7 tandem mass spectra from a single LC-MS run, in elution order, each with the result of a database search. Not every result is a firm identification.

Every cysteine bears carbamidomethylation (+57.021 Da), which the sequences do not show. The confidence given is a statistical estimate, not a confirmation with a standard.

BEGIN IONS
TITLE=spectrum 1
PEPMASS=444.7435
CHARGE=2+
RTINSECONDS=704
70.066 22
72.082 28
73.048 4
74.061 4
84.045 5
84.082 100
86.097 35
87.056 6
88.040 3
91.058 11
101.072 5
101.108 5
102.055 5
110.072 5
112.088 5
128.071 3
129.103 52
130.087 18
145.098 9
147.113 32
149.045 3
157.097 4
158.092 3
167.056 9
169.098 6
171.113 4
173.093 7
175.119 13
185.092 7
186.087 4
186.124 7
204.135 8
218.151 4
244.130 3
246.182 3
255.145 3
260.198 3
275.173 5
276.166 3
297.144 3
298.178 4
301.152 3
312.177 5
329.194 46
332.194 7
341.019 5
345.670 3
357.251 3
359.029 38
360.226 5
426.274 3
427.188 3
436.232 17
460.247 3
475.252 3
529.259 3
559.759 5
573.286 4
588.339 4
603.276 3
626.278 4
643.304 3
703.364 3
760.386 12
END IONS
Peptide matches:
* KGDIDNVK 99%
Calculated monoisotopic mass: 887.4712 Da; Intensity explained: 55%; Backbone bonds with an ion: 7 of 7; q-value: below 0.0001; Order not shown by the fragments: none
Matched peaks:
- 147.113: y1
- 246.182: y2
- 360.226: y3
- 475.252: y4
- 588.339: y5
- 703.364: y6
- 760.386: y7
- 186.124: b2
- 301.152: b3
- 529.259: b5
- 643.304: b6
- 129.103: y1-H2O
- 130.087: y1-NH3
- 169.098: b2-NH3
- 626.278: b6-NH3
- 101.108: a1
- 436.232: parent-NH3 2+
- 72.082: imm. V
- 84.082: imm. K-NH3
- 86.097: imm. L/I
- 87.056: imm. N
- 88.040: imm. D

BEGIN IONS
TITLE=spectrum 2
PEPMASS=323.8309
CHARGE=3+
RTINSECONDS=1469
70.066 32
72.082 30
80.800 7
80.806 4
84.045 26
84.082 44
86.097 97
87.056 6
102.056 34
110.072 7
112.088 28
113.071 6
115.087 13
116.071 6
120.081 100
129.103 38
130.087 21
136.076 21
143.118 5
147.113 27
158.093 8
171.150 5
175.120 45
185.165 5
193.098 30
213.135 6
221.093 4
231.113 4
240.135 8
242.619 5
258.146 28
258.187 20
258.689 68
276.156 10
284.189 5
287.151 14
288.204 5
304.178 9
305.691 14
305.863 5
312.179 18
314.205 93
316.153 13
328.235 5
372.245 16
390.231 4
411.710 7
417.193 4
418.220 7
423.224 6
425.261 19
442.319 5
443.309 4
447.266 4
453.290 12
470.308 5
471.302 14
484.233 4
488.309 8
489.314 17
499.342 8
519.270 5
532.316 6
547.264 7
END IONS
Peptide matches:
* FRNEFEK 99%
Calculated monoisotopic mass: 968.4716 Da; Intensity explained: 37%; Backbone bonds with an ion: 6 of 6; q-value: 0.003; Order not shown by the fragments: none
Matched peaks:
- 147.113: y1
- 276.156: y2
- 423.224: y3
- 411.710: y6 2+
- 304.178: b2
- 418.220: b3
- 547.264: b4
- 129.103: y1-H2O
- 130.087: y1-NH3
- 258.146: y2-H2O
- 287.151: b2-NH3
- 519.270: a4
- 84.045: imm. E-H2O
- 84.082: imm. K-NH3
- 87.056: imm. N
- 102.056: imm. E
- 112.088: imm. R-NH3
- 120.081: imm. F

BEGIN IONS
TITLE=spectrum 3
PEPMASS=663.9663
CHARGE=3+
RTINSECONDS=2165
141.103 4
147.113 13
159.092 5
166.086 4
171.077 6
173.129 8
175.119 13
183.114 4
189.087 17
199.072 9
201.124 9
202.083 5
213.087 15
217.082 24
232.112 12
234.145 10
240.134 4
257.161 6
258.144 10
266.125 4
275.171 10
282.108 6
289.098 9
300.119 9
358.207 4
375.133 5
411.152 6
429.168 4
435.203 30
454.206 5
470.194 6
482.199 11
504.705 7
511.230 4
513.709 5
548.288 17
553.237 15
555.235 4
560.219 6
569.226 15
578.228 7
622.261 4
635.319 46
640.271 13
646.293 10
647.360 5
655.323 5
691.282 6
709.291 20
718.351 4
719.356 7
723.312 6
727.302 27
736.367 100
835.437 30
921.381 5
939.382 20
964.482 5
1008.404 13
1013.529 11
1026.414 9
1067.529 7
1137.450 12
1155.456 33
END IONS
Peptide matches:
* SEAGHASSPDSEVTSLCQK 99%
Calculated monoisotopic mass: 1988.8745 Da; Intensity explained: 79%; Backbone bonds with an ion: 14 of 18; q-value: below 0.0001; Order not shown by the fragments: S1-E2, A3-H5, P9-D10
Matched peaks:
- 147.113: y1
- 275.171: y2
- 435.203: y3
- 548.288: y4
- 635.319: y5
- 736.367: y6
- 835.437: y7
- 964.482: y8
- 217.082: b2
- 482.199: b5
- 553.237: b6
- 640.271: b7
- 727.302: b8
- 939.382: b10
- 470.194: b10 2+
- 1026.414: b11
- 513.709: b11 2+
- 1155.456: b12
- 578.228: b12 2+
- 257.161: y2-H2O
- 258.144: y2-NH3
- 718.351: y6-H2O
- 199.072: b2-H2O
- 622.261: b7-H2O
- 709.291: b8-H2O
- 1008.404: b11-H2O
- 504.705: b11-H2O 2+
- 1137.450: b12-H2O
- 569.226: b12-H2O 2+
- 189.087: a2
- 454.206: a5
- 173.129: internal VT-CO
- 183.114: internal VT-H2O
- 201.124: internal VT
- 213.087: internal PD
- 266.125: internal AGH
- 282.108: internal SPD-H2O
- 289.098: internal CQ
- 300.119: internal SPD

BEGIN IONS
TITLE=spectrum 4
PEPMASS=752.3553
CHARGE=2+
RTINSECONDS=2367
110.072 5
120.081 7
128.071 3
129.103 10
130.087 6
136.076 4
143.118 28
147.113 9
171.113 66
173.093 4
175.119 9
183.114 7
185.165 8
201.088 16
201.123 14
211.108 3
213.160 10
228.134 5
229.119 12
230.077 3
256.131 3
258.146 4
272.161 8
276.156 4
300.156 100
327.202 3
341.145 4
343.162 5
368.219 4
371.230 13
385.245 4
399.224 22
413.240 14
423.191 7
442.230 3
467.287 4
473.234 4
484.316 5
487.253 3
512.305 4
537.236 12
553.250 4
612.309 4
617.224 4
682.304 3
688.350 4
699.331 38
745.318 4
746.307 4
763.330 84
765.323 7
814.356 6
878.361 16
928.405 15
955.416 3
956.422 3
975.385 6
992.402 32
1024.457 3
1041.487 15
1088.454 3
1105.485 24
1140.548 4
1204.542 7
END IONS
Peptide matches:
* VAEVLNDPENM(ox)EK 99%
Calculated monoisotopic mass: 1502.6923 Da; Intensity explained: 88%; Backbone bonds with an ion: 10 of 12; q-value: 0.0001; Order not shown by the fragments: V1-A2, P8-E9
Matched peaks:
- 147.113: y1
- 276.156: y2
- 423.191: y3
- 537.236: y4
- 763.330: y6
- 878.361: y7
- 992.402: y8
- 1105.485: y9
- 553.250: y9 2+
- 171.113: b2
- 300.156: b3
- 399.224: b4
- 512.305: b5
- 129.103: y1-H2O
- 130.087: y1-NH3
- 258.146: y2-H2O
- 473.234: y4-CH4SO
- 699.331: y6-CH4SO
- 745.318: y6-H2O
- 746.307: y6-NH3
- 814.356: y7-CH4SO
- 928.405: y8-CH4SO
- 1041.487: y9-CH4SO
- 1088.454: y9-NH3
- 1140.548: y10-CH4SO
- 143.118: a2
- 272.161: a3
- 371.230: a4
- 484.316: a5
- 173.093: internal AE-CO
- 185.165: internal VL-CO
- 201.088: internal AE
- 201.123: internal EV-CO
- 211.108: internal EV-H2O
- 213.160: internal VL
- 228.134: internal LN
- 229.119: internal EV
- 230.077: internal ND
- 327.202: internal VLN
- 341.145: internal PEN
- 343.162: internal LND
- 413.240: internal AEVL
- 442.230: internal VLND
- 617.224: internal PENM(ox)E

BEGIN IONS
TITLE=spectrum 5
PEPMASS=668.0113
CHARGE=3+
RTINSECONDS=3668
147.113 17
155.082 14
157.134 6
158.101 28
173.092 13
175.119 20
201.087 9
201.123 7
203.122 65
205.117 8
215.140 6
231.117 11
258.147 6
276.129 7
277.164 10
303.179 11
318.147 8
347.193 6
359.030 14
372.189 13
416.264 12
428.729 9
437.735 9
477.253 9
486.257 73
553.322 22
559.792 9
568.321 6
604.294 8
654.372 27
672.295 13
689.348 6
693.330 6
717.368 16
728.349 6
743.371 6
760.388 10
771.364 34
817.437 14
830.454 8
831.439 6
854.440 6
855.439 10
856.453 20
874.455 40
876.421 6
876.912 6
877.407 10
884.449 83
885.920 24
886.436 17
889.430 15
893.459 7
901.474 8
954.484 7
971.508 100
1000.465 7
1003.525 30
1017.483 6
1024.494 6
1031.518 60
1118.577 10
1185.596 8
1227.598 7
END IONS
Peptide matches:
* AEAERDVLFPGYTHLQR 99%
Calculated monoisotopic mass: 2001.0068 Da; Intensity explained: 64%; Backbone bonds with an ion: 12 of 16; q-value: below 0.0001; Order not shown by the fragments: A1-E2, A3-D6
Matched peaks:
- 175.119: y1
- 303.179: y2
- 416.264: y3
- 553.322: y4
- 277.164: y4 2+
- 654.372: y5
- 817.437: y6
- 874.455: y7
- 437.735: y7 2+
- 971.508: y8
- 486.257: y8 2+
- 1118.577: y9
- 559.792: y9 2+
- 901.474: y15 2+
- 201.087: b2
- 672.295: b6
- 771.364: b7
- 884.449: b8
- 1031.518: b9
- 1185.596: b11
- 856.453: y7-H2O
- 428.729: y7-H2O 2+
- 954.484: y8-NH3
- 477.253: y8-H2O 2+
- 173.092: a2
- 743.371: a7
- 1003.525: a9
- 155.082: internal PG
- 318.147: internal PGY

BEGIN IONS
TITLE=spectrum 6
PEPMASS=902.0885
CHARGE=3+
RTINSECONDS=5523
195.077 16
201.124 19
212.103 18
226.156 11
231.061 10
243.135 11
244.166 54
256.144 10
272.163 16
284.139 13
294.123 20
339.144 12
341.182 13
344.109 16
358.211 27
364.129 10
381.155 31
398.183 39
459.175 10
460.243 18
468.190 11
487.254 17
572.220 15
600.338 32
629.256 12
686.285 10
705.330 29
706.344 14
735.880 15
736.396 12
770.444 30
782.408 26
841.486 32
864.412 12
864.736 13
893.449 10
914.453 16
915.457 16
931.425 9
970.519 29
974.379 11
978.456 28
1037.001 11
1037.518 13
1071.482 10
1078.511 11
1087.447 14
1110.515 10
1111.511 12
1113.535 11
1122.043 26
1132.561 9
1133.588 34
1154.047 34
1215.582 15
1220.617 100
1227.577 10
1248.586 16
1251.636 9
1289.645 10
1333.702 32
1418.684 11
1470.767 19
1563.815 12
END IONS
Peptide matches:
* NPWSM(ox)DENLMHISYEAGILENPK 65%
* NPWSMDENLM(ox)HISYEAGILENPK 30%
The site of the modification is ambiguous.
Matched peaks for the leading candidate:
- 244.166: y2
- 358.211: y3
- 487.254: y4
- 600.338: y5
- 770.444: y7
- 841.486: y8
- 970.519: y9
- 1133.588: y10
- 1220.617: y11
- 1333.702: y12
- 1470.767: y13
- 735.880: y13 2+
- 1037.001: y18 2+
- 1110.515: y19 2+
- 1154.047: y20 2+
- 212.103: b2
- 398.183: b3
- 686.285: b11 2+
- 226.156: y2-H2O
- 341.182: y3-NH3
- 1122.043: y20-CH4SO 2+
- 195.077: b2-NH3
- 381.155: b3-NH3
- 468.190: b4-NH3
- 201.124: internal IS
- 243.135: internal LE
- 256.144: internal PW-CO
- 284.139: internal PW

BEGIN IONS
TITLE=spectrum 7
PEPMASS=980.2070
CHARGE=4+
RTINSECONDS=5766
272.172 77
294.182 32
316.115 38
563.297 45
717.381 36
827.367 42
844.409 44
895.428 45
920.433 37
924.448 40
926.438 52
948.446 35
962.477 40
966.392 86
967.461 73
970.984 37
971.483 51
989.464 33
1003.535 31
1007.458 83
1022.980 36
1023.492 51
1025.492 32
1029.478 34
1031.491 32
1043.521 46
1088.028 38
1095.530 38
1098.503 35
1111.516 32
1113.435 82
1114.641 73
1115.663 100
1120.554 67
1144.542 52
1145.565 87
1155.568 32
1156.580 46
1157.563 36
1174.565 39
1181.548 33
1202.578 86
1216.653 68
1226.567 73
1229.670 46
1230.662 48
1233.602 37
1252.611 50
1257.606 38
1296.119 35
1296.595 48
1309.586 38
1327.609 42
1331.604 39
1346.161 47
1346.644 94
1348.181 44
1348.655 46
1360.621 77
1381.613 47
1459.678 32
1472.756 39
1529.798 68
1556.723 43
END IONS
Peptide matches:
* KLDIDCVQAITGFDFHGGYSHPVTDGYIVCEEFK 90%
Calculated monoisotopic mass: 3916.8077 Da; Intensity explained: 16%; Backbone bonds with an ion: 10 of 33; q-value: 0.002; Order not shown by the fragments: K1-V7, Q8-A9, T11-H16, G17-H21, T24-D25, G26-Y27, I28-E32, F33-K34
Matched peaks:
- 294.182: y2
- 924.448: y7
- 1144.542: y9
- 1360.621: y11
- 1459.678: y12
- 1556.723: y13
- 1029.478: y18 2+
- 1381.613: y24 2+
- 844.409: b7
- 1043.521: b9
- 1181.548: b21 2+
- 1025.492: b9-H2O

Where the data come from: The sample is from Homo sapiens. Experimental condition: time: 7 h; method: label-free. Peptides were produced with trypsin as the protease. Fragmentation mode: HCD.